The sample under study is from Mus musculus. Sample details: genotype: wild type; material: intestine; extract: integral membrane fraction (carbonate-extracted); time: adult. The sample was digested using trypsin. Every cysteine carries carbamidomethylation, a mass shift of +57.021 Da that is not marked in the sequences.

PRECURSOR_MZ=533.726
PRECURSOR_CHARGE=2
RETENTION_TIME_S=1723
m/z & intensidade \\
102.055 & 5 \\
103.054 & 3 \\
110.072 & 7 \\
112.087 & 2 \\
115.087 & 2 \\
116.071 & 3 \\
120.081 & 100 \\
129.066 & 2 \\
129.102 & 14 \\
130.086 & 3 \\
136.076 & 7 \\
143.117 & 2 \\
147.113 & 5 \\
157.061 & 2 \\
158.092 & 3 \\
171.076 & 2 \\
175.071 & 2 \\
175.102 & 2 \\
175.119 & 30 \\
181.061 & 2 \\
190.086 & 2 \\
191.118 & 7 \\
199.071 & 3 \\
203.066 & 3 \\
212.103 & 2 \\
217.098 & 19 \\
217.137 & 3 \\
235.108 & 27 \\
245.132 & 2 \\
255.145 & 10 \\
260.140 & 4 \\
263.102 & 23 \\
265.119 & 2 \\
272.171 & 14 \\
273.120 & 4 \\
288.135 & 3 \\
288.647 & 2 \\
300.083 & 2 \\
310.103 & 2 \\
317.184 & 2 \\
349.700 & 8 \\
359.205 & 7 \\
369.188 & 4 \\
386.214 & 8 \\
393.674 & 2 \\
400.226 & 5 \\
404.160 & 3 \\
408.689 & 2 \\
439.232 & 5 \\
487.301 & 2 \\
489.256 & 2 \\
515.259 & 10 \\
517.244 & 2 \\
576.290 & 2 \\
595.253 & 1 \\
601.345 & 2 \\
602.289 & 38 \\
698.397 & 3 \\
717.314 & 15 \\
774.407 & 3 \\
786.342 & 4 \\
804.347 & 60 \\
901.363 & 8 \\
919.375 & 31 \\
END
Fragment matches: {"102.06": "E immonium", "112.09": "R-NH3 immonium", "120.08": "F immonium", "158.09": "y1-NH3", "175.07": "internal DS-CO", "175.12": "y1", "203.07": "internal DS", "212.10": "internal NP", "235.11": "a2", "255.15": "y2-NH3", "263.10": "b2", "272.17": "y2", "369.19": "y3-NH3", "386.21": "y3", "393.67": "y7-H2O 2+", "515.26": "y4", "602.29": "y5", "717.31": "y6", "786.34": "y7-H2O", "804.35": "y7", "901.36": "y8-H2O", "919.38": "y8"}
Peptide call: FDSDSENPR
ID confidence: confident
Also possible: nothing close
Elemental formula: C43H63N13O19 | Matched intensity: 72% | Cleavages seen: 8 of 8 | Observed mass: 1065.437 Da | Residues whose order the peaks leave open: none